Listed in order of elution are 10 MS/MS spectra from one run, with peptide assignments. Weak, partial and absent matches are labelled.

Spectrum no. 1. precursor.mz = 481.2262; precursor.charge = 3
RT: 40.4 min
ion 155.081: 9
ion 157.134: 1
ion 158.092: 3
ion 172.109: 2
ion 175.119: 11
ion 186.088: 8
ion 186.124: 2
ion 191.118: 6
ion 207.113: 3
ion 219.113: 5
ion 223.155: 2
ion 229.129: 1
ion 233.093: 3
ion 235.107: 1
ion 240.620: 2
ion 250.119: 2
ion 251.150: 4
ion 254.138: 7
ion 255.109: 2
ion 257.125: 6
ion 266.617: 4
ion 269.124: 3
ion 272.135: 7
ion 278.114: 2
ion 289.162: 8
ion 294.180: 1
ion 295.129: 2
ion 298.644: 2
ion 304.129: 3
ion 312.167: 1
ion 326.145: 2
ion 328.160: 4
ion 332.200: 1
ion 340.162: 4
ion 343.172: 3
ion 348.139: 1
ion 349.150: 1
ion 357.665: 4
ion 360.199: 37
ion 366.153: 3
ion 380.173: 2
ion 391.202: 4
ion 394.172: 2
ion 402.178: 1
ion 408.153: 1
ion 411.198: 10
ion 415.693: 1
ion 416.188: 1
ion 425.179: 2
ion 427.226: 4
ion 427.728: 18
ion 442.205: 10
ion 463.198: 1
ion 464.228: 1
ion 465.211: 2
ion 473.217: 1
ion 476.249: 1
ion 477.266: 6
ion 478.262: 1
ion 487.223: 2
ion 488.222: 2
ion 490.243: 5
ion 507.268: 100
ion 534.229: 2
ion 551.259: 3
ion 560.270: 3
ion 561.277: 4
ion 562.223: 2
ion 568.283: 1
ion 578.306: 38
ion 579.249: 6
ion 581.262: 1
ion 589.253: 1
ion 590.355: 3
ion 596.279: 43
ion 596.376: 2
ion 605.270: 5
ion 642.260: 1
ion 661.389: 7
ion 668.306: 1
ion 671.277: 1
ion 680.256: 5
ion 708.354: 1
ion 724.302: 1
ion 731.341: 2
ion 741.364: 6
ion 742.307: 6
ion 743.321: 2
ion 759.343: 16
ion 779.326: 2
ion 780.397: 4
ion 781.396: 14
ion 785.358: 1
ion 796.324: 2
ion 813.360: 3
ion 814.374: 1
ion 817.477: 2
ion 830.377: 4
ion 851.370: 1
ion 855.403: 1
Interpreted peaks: {"175.119": "y1", "289.162": "y2", "360.199": "y3", "507.268": "y4", "254.138": "y4^2", "578.306": "y5", "741.364": "y6", "158.092": "y1-17", "272.135": "y2-17", "343.172": "y3-17", "490.243": "y4-17", "561.277": "y5-17", "186.088": "int. NA", "191.118": "int. AF-28", "207.113": "int. YA-28", "219.113": "int. AF", "235.107": "int. YA", "250.119": "int. NY-28", "257.125": "int. NAA", "278.114": "int. NY", "328.160": "int. NAAA", "349.150": "int. ANY"}
ID: GAMNAAANYAFANR
Probability correct: 99%
Competing matches: none close
Elemental formula: C61H92N20O19S | Theoretical neutral mass: 1440.6568 Da | Mass error: -0.0 ppm | Taxon: Aquifex aeolicus

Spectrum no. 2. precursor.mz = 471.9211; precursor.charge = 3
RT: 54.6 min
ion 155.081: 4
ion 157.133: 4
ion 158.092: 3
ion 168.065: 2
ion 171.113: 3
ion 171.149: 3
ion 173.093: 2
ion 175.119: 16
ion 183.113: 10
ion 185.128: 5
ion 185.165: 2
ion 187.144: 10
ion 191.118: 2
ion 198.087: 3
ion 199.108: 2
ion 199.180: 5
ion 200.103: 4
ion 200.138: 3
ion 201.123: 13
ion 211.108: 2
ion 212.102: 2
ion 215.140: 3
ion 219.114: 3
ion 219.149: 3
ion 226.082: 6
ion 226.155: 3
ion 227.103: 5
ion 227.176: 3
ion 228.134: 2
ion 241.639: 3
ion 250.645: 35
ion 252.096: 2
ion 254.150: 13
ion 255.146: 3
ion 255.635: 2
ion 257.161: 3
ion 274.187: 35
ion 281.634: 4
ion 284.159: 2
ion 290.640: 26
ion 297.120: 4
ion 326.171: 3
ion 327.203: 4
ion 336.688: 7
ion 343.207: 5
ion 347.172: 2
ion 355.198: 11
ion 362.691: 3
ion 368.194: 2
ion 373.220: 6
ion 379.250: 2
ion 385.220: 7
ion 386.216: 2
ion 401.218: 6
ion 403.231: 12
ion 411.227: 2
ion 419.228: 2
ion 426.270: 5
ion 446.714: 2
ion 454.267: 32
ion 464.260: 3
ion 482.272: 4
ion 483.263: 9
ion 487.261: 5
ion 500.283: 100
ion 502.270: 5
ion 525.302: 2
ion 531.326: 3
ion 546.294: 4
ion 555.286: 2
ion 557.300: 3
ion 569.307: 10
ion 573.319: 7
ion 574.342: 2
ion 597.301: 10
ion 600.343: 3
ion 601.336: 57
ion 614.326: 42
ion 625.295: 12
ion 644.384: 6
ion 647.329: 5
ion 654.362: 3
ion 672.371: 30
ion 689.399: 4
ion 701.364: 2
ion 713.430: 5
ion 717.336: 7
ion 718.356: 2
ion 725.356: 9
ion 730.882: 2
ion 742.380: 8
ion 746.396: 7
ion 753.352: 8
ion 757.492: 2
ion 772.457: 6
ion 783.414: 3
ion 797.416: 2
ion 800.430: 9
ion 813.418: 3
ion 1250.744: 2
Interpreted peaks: {"175.119": "y1", "274.187": "y2", "403.231": "y3", "500.283": "y4", "250.645": "y4^2", "614.326": "y5", "742.380": "y6", "813.418": "y7", "502.270": "b5", "601.336": "b6", "672.371": "b7", "800.430": "b8", "158.092": "y1-17", "257.161": "y2-17", "385.220": "y3-18", "482.272": "y4-18", "483.263": "y4-17", "241.639": "y4-18^2", "597.301": "y5-17", "725.356": "y6-17", "362.691": "y6-18^2", "654.362": "b7-18", "783.414": "b8-17", "644.384": "a7", "155.081": "int. TA-18", "171.113": "int. AV", "173.093": "int. TA", "199.108": "int. PE-28", "200.103": "int. AQ", "212.102": "int. NP", "227.103": "int. PE", "326.171": "int. PEV"}
ID: VMTAVVAQNPEVR
Probability correct: 70%
Competing matches: none close

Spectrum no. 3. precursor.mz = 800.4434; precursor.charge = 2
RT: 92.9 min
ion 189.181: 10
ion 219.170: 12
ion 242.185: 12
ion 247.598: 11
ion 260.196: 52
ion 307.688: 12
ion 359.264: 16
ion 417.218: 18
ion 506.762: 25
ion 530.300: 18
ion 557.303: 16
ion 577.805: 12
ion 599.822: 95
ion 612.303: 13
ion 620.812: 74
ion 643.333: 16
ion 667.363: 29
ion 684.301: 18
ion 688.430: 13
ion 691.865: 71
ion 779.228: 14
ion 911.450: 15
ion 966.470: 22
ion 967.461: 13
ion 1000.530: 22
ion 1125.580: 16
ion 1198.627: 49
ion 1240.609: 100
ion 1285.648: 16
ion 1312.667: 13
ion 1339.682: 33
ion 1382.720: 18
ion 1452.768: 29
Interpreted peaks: {"260.196": "y2", "359.264": "y3", "688.430": "y6", "557.303": "b5", "911.450": "b8", "506.762": "b9^2", "1125.580": "b10", "1240.609": "b11", "620.812": "b11^2", "1339.682": "b12", "1452.768": "b13", "242.185": "y2-18", "612.303": "b11-17^2"}
ID: TGERLPQETLDVLK at M+1
Probability correct: 99%
Competing matches: none close
Elemental formula: C69H119N19O24 | Theoretical neutral mass: 1597.8675 Da | Taxon: Aquifex aeolicus

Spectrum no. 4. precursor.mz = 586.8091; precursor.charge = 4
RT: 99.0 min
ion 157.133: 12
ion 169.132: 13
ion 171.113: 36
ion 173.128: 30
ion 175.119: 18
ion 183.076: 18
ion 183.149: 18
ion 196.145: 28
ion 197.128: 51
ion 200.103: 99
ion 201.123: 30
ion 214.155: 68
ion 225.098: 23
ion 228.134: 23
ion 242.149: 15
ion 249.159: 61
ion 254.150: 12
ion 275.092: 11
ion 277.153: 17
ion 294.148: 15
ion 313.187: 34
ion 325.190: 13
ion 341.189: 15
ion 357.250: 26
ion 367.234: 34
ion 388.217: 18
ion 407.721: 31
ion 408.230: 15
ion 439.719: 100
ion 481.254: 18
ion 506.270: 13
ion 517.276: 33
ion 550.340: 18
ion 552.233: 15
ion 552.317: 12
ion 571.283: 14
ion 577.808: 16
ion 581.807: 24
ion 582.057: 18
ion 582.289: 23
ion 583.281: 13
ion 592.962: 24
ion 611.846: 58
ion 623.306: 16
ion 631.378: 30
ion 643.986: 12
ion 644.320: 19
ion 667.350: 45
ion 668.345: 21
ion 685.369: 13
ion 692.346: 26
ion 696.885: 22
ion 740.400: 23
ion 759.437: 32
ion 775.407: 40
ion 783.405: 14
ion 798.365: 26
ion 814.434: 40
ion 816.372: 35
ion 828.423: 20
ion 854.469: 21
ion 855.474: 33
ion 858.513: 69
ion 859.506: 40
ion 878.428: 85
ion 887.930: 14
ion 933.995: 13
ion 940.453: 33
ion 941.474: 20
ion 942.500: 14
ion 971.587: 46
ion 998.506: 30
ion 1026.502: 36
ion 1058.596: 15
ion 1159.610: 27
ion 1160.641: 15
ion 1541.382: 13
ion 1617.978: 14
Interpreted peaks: {"294.148": "y2", "552.233": "y4", "878.428": "y7", "439.719": "y7^2", "1159.610": "y10", "692.346": "y12^2", "887.930": "y15^2", "644.320": "y17^3", "242.149": "b2", "814.434": "y7-64", "407.721": "y7-64^2", "550.340": "b6-18", "828.423": "b8-18", "942.500": "b9-17", "667.350": "b13-18^2", "214.155": "a2", "581.807": "p-18^4", "582.057": "p-17^4", "228.134": "int. GIG"}
ID: QIGIGVYDIHSPAIPTKEEM[+15.9949]K at M+2
Probability correct: 85%
Competing matches: none close
Elemental formula: C104H168N26O33S | Theoretical neutral mass: 2341.1988 Da | Taxon: Aquifex aeolicus

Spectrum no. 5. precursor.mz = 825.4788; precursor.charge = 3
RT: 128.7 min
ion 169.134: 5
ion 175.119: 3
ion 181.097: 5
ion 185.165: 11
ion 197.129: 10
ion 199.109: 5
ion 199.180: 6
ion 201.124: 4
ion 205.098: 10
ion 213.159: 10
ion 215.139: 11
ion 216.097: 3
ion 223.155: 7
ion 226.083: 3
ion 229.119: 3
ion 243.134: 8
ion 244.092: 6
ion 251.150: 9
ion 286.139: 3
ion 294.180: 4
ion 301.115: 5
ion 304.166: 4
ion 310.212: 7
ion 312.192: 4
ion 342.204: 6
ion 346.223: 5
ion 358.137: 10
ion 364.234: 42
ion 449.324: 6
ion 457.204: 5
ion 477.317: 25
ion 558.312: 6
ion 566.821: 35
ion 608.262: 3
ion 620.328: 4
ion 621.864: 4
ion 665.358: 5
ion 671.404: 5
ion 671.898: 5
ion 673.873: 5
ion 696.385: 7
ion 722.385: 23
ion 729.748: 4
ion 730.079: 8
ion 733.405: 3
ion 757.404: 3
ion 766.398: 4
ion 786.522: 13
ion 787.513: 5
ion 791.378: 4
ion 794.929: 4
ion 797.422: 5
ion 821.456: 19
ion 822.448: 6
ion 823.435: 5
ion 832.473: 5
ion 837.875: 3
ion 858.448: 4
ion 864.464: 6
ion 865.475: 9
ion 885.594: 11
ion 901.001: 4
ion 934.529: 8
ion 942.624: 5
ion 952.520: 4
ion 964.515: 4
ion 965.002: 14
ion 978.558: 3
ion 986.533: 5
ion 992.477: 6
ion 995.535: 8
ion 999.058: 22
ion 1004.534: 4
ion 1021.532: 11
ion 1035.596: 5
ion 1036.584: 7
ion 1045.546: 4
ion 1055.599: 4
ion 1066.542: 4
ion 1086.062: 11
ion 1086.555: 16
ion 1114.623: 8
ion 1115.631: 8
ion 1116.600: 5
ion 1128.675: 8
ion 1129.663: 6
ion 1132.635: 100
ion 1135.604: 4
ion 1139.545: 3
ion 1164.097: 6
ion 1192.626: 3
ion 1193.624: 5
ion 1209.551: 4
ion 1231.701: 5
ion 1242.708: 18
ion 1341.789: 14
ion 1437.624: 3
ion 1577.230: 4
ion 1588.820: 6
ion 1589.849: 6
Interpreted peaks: {"665.358": "y6", "722.385": "y7", "821.456": "y8", "934.529": "y9", "1035.596": "y10", "1132.635": "y11", "566.821": "y11^2", "1231.701": "y12", "766.398": "y15^2", "1588.820": "y16", "794.929": "y16^2", "901.001": "y18^2", "999.058": "y20^2", "1055.599": "y21^2", "364.234": "b3", "477.317": "b4", "786.522": "b7", "885.594": "b8", "942.624": "b9", "1128.675": "b11", "1242.708": "b12", "621.864": "b12^2", "1341.789": "b13", "671.404": "b13^2", "1114.623": "y11-18", "1115.631": "y11-17", "558.312": "y11-17^2", "757.404": "y15-18^2", "346.223": "b3-18", "199.180": "a2", "449.324": "a4", "169.134": "int. PV-28", "181.097": "int. PT-18", "185.165": "int. VI-28", "197.129": "int. PV", "199.109": "int. PT", "205.098": "int. GF", "213.159": "int. VI", "215.139": "int. TL", "216.097": "int. EN-28", "223.155": "int. IH-28", "226.083": "int. EN-18", "244.092": "int. EN", "251.150": "int. IH", "294.180": "int. PTL-18", "301.115": "int. GEN", "310.212": "int. LPV", "312.192": "int. PTL", "358.137": "int. GGEN"}
ID: LIHLPVIVGGENVPTLVGGEGFKK at M+1
Probability correct: 50%
Competing matches: IIHLPVIVGGENVPTLVGGEGFKK at M+1 (50%)

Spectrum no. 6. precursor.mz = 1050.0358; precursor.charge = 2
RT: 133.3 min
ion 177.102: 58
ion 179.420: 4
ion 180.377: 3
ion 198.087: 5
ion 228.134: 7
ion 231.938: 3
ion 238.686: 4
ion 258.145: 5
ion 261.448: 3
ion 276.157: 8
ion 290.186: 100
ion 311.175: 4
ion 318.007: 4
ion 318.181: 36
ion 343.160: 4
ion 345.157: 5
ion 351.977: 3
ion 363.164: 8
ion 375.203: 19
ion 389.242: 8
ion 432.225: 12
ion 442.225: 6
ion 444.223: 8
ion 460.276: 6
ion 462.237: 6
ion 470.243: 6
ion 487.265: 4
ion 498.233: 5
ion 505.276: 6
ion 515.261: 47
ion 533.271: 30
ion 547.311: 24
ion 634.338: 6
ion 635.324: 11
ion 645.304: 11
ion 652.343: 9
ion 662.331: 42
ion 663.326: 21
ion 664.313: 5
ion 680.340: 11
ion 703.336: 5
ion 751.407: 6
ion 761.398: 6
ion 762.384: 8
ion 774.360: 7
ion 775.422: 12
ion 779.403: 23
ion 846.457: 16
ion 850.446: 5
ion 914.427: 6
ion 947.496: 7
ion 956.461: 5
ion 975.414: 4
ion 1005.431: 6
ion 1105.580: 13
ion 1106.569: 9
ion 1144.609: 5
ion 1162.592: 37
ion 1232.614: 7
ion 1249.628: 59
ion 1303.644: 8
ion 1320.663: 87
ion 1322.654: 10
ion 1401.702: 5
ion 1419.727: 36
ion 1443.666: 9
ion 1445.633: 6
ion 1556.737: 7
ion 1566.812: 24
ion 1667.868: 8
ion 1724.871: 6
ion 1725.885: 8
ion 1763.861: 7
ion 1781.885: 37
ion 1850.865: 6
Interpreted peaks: {"276.157": "y2", "389.242": "y3", "460.276": "y4", "547.311": "y5", "662.331": "y6", "775.422": "y7", "846.457": "y8", "947.496": "y9", "1105.580": "y11", "1162.592": "y12", "1249.628": "y13", "1320.663": "y14", "1419.727": "y15", "1566.812": "y16", "1667.868": "y17", "1724.871": "y18", "1781.885": "y19", "318.181": "b2", "375.203": "b3", "432.225": "b4", "533.271": "b5", "680.340": "b6", "779.403": "b7", "850.446": "b8", "258.145": "y2-18", "645.304": "y6-17", "1232.614": "y13-17", "1303.644": "y14-17", "1401.702": "y15-18", "1763.861": "y19-18", "515.261": "b5-18", "761.398": "b7-18", "177.102": "a1", "290.186": "a2", "505.276": "a5", "652.343": "a6", "228.134": "int. LGG", "363.164": "int. GGTF", "1725.885": "y18 M+1"}
ID: [+57.0215]-FLGGTFVASGGTTALDSAIEK
Probability correct: 40%
Competing matches: none close

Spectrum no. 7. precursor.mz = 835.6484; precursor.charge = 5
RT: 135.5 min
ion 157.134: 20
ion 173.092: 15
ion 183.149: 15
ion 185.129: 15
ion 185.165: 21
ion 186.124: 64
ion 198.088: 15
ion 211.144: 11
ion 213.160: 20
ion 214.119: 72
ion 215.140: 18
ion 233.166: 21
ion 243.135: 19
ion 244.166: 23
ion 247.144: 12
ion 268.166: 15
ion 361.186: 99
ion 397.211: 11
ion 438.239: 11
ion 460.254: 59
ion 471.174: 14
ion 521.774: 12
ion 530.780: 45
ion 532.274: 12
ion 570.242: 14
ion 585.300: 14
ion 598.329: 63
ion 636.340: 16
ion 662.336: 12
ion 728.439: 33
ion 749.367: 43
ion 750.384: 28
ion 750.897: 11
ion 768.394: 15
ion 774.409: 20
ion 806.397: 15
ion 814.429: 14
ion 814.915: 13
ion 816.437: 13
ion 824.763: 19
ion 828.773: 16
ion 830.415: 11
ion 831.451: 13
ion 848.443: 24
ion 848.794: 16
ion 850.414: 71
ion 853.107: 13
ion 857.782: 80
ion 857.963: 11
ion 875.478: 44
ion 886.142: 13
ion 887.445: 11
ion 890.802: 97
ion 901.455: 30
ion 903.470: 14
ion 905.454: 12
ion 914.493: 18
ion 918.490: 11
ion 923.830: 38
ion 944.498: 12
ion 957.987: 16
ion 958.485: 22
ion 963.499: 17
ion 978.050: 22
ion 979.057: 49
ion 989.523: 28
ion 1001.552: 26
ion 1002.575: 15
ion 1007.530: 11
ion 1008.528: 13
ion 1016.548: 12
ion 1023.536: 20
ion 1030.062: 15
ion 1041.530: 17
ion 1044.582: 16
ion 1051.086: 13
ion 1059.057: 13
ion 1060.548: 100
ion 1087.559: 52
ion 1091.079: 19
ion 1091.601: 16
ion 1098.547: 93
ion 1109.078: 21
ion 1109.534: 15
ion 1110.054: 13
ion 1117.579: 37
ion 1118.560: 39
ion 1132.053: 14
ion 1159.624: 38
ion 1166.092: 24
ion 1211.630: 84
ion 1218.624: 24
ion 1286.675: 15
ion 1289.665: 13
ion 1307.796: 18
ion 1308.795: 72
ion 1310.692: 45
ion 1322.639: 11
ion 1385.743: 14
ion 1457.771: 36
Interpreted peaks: {"662.336": "y6", "749.367": "y7", "850.414": "y8", "963.499": "y9", "1060.548": "y10", "530.780": "y10^2", "1117.579": "y11", "1218.624": "y12", "1289.665": "y13", "243.135": "b2", "816.437": "b14^2", "1001.552": "b17^2", "824.763": "b21^3", "857.782": "b22^3", "890.802": "b23^3", "923.830": "b24^3", "173.092": "y3-18^2", "521.774": "y10-18^2", "1385.743": "b12-18", "215.140": "a2", "831.451": "p-18^5", "268.166": "int. GPL", "471.174": "int. PEDE", "570.242": "int. PEDEV"}
ID: IESHPNITLIREEVKEIPEDEVVVIATGPLTSDALSEK at M+3
Probability correct: 90%
Competing matches: none close
Elemental formula: C183H304N46O64 | Theoretical neutral mass: 4170.1947 Da | Taxon: Aquifex aeolicus

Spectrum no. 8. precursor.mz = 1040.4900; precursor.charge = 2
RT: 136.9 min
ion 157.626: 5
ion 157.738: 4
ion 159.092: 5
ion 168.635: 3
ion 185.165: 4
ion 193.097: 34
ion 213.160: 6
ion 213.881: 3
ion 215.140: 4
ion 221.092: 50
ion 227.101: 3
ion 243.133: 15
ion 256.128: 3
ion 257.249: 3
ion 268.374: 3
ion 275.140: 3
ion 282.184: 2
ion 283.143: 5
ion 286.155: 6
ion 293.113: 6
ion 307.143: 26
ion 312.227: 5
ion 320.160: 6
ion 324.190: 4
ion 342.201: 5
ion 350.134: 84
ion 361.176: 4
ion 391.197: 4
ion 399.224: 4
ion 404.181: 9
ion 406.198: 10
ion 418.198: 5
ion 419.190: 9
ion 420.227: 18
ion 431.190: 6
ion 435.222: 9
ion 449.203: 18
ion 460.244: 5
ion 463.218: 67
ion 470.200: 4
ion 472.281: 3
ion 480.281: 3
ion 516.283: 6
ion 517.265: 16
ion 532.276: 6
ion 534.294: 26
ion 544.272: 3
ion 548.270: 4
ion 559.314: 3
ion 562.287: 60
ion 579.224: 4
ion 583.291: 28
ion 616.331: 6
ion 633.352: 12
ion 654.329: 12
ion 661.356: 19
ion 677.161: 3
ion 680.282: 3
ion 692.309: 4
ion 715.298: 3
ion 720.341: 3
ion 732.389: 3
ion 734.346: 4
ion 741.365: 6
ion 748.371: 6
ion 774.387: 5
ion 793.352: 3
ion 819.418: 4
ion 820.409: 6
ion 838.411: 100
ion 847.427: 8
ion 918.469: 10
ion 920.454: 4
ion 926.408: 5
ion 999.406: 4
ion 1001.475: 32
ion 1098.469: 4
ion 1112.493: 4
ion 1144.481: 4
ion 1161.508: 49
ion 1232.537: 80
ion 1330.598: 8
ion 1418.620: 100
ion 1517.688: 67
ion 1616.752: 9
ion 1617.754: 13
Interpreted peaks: {"307.143": "y2", "420.227": "y3", "583.291": "y4", "654.329": "y5", "741.365": "y6", "838.411": "y7", "1001.475": "y8", "1161.508": "y9", "1232.537": "y10", "1418.620": "y11", "1517.688": "y12", "1616.752": "y13", "221.092": "b2", "350.134": "b3", "463.218": "b4", "562.287": "b5", "661.356": "b6", "847.427": "b7", "918.469": "b8", "820.409": "y7-18", "1144.481": "y9-17", "544.272": "b5-18", "193.097": "a2", "435.222": "a4", "534.294": "a5", "185.165": "int. LV-28", "213.160": "int. LV", "215.140": "int. EL-28", "243.133": "int. EL", "256.128": "int. PSA", "286.155": "int. VW", "293.113": "int. YE", "312.227": "int. LVV", "324.190": "int. ELV-18", "342.201": "int. ELV", "406.198": "int. YEL", "419.190": "int. YPSA", "532.276": "int. PSAYL", "692.309": "int. PSAYLC[+57.0215]", "159.092": "Imm-W", "1617.754": "y13 M+1"}
ID: GYELVVWAC[+57.0215]YPSAYLC[+57.0215]K at M+1
Probability correct: 99%
Competing matches: none close
Elemental formula: C97H139N21O26S2 | Theoretical neutral mass: 2077.9642 Da | Taxon: Aquifex aeolicus

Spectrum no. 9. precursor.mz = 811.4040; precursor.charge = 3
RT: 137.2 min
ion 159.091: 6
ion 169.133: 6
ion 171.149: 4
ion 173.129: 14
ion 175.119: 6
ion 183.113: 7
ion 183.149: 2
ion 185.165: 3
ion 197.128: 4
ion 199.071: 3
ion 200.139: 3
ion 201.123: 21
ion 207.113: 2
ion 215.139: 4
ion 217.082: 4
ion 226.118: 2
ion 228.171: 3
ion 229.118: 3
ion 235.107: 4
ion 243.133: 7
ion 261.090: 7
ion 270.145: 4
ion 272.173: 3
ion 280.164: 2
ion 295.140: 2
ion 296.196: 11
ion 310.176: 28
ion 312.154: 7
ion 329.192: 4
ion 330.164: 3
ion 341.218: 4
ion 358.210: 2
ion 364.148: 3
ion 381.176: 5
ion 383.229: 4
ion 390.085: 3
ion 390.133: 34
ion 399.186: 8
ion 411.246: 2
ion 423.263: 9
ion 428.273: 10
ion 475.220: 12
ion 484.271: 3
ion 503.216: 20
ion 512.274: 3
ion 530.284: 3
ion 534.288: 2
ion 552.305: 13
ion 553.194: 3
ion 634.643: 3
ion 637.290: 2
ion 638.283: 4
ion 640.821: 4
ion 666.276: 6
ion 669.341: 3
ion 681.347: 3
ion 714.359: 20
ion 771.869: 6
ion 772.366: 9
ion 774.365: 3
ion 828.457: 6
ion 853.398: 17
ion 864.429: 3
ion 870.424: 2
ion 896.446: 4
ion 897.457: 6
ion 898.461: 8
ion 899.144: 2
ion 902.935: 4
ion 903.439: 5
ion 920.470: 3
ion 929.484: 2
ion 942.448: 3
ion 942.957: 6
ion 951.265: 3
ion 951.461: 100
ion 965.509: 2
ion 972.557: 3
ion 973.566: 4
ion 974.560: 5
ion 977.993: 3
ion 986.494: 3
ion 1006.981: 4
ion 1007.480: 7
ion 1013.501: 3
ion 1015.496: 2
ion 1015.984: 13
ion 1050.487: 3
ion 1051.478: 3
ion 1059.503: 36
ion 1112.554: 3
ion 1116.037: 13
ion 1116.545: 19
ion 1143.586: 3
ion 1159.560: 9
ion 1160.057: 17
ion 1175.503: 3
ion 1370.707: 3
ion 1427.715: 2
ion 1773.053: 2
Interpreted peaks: {"175.119": "y1", "428.273": "y3", "986.494": "y8", "640.821": "y10^2", "1427.715": "y11", "714.359": "y11^2", "771.869": "y12^2", "853.398": "y13^2", "902.935": "y14^2", "951.461": "y15^2", "1015.984": "y16^2", "1059.503": "y17^2", "1116.037": "y18^2", "1159.560": "y19^2", "201.123": "b2", "530.284": "b5", "411.246": "y3-17", "669.341": "y5-17", "1116.545": "y9-17", "942.448": "y15-18^2", "942.957": "y15-17^2", "1006.981": "y16-18^2", "1007.480": "y16-17^2", "1050.487": "y17-18^2", "183.113": "b2-18", "296.196": "b3-18", "383.229": "b4-18", "512.274": "b5-18", "173.129": "a2", "169.133": "int. PV-28", "197.128": "int. PV", "199.071": "int. SE-18", "217.082": "int. SE", "312.154": "int. LSE-18", "330.164": "int. LSE", "475.220": "int. PVYD", "772.366": "y12^2 M+1", "903.439": "y14^2 M+1", "1160.057": "y19^2 M+1"}
ID: LSLSEPVYDFFFVNSEEPRR at M+1
Probability correct: 99%
Competing matches: none close
Elemental formula: C112H163N27O34 | Theoretical neutral mass: 2430.1856 Da | Taxon: Aquifex aeolicus

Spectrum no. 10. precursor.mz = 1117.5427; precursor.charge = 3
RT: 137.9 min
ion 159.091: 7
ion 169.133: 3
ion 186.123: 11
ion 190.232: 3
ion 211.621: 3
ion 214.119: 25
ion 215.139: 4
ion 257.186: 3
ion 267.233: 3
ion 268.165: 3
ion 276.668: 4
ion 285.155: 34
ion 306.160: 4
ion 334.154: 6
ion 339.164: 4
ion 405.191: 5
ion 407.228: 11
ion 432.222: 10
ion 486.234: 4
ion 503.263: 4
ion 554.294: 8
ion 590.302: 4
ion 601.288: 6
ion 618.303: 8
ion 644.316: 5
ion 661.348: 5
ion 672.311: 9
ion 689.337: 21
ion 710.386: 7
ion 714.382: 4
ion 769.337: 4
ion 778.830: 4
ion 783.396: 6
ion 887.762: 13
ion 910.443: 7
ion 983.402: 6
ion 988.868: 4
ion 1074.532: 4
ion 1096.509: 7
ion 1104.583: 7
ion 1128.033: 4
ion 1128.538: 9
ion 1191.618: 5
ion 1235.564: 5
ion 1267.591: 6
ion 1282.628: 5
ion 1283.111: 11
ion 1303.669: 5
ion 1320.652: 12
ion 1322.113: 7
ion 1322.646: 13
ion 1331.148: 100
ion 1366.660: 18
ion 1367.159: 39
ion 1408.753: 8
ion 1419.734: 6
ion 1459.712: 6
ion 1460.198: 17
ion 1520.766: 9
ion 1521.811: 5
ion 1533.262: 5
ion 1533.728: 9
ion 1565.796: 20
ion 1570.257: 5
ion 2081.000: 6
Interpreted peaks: {"407.228": "y3", "554.294": "y4", "710.386": "y6", "1565.796": "y14", "783.396": "y14^2", "2081.000": "y18", "1282.628": "y22^2", "1331.148": "y23^2", "1366.660": "y24^2", "1459.712": "y25^2", "1533.262": "y26^2", "214.119": "b2", "285.155": "b3", "432.222": "b4", "618.303": "b5", "689.337": "b6", "1322.646": "y23-17^2", "672.311": "b6-17", "186.123": "a2", "661.348": "a6", "306.160": "int. FW-28", "334.154": "int. FW", "405.191": "int. AFW", "159.091": "Imm-W", "1367.159": "y24^2 M+1"}
ID: NVAFWAPPEQEWSEIPSSGERLEGVFPYK at M+1
Probability correct: 90%
Competing matches: none close
Elemental formula: C156H221N37O46 | Theoretical neutral mass: 3348.6091 Da | Taxon: Aquifex aeolicus

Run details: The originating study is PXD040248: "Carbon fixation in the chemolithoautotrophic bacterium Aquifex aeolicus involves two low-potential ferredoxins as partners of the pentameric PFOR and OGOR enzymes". Organism: Aquifex aeolicus. Experimental condition: strain: VF5; material: cells; medium: SME mineral medium with H2/CO2 and thiosulfate; time: late exponential phase; extract: soluble fraction. Protease: trypsin. Spectra were acquired by HCD fragmentation; the instrument was Q Exactive.